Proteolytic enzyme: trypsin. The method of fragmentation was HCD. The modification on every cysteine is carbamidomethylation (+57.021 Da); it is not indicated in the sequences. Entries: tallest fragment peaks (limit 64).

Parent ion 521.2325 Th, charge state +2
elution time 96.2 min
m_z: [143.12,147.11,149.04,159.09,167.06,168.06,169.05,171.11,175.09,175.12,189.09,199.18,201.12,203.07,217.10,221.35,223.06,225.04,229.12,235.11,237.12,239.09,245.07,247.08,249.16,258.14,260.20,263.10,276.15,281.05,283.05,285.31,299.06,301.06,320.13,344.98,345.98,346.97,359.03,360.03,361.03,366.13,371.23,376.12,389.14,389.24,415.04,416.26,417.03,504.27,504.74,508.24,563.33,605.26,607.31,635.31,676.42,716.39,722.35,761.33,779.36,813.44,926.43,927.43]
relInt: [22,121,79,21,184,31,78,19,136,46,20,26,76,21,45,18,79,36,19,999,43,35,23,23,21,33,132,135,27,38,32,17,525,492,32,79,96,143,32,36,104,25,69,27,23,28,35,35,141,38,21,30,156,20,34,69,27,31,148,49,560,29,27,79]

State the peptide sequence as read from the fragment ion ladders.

The precursor has m/z 521.2325 and charge 2+, which gives a neutral mass of 1040.450 Da.

For the y series, read from the C-terminus and start from water plus a proton (19.018):
y1 147.11: +128.09 = K
y2 260.20: +113.09 = L/I
y3 389.24: +129.04 = E
y4 504.27: +115.03 = D
y5 635.31: +131.04 = M
y6 722.35: +87.04 = S
y7 779.36: +57.01 = G
y8 926.43: +147.07 = F
Spacing between the final y ion and MH+: 115.03 = D

Stepping through the b ions from the N-terminus, beginning from a proton (1.007):
b2 263.10: +262.09 = a gap that may be D + F, or M + M (this step gives no order)
b3 320.13: +57.03 = G

The match is DFGSMDELK (calculated mass 1040.448 Da). The steps do not tell L from I, so the letters chosen there are not shown by the ladders.

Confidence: 99%
Ions assigned: 147.11 y_1+, 235.11 a_2+, 247.08 internal MD, 260.20 y_2+, 263.10 b_2+, 320.13 b_3+, 371.23 y_3-H2O+, 376.12 internal MDE, 389.14 b_4-H2O+, 389.24 y_3+, 504.27 y_4+, 635.31 y_5+, 722.35 y_6+, 779.36 y_7+, 926.43 y_8+